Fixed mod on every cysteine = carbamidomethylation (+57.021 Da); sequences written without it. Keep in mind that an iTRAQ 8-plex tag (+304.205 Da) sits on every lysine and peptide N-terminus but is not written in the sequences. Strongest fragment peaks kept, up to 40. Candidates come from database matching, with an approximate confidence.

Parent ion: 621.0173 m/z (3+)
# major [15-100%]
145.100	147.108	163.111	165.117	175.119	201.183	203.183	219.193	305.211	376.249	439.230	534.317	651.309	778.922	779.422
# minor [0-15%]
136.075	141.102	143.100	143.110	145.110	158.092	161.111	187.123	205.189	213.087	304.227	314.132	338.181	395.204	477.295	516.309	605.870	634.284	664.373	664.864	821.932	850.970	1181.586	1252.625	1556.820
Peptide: ATGPFKPDTYR, probability 99%
Precursor error: -2.9 ppm; Intensity explained: 46%; Bonds covered: 7 of 10; Order taken from the database: P4-K6, P7-D8
Annotated peaks: 136.075 (imm Y), 158.092 (y1-NH3+), 175.119 (y1+), 213.087 (int PD), 305.211 (tag ion), 314.132 (int PDT), 338.181 (y2+), 376.249 (b1+), 439.230 (y3+), 477.295 (b2+), 516.309 (b3-H2O+), 534.317 (b3+), 605.870 (b6++), 634.284 (y5-NH3+), 651.309 (y5+), 664.373 (y8++)

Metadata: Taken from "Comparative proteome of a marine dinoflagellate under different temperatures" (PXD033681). The specimen is from Prorocentrum donghaiense. Experimental condition: material: cells; medium: K medium in filtered seawater (30 psu); itraq mix: 19, 22, 25 and 28 °C, two biological replicates each. The digestion used trypsin. MS instrument: Q Exactive | fragmentation: HCD.